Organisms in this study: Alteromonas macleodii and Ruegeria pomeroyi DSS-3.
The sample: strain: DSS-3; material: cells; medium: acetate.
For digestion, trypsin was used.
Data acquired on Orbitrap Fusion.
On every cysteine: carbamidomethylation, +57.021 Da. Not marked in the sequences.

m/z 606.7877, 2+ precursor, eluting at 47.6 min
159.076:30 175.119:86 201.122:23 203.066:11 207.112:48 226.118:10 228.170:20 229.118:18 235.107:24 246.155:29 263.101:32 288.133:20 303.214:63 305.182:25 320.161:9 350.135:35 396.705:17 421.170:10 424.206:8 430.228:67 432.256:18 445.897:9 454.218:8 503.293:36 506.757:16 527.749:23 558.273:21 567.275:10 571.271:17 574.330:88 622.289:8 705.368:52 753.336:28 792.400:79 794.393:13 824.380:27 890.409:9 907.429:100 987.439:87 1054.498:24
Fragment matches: {"159.076": "b2", "175.119": "y1", "203.066": "DS internal", "207.112": "SF-CO internal", "235.107": "SF internal", "263.101": "FD internal", "288.133": "b3-H2O", "303.214": "y2", "350.135": "SFD internal", "396.705": "y7^2", "421.170": "b4", "432.256": "y3", "454.218": "y8^2", "503.293": "y4", "527.749": "y9^2", "571.271": "y10^2", "574.330": "y5", "705.368": "y6", "792.400": "y7", "890.409": "y8-NH3", "907.429": "y8", "1054.498": "y9"}
Putative peptide: ASFDSMAAEKR
Reliability: 0.99
Formula: C50H81N15O18S
Monoisotopic mass: 1211.5605 Da
Mass error: +0.3 ppm
Backbone bonds with an ion: 10 of 10
From protein: DNA mismatch repair protein MutS (mutS, Q5LWH0)
Location: 204-214
Taxon: Ruegeria pomeroyi
Neutral mass: 1211.561 Da
Order not fixed by the main ion series: none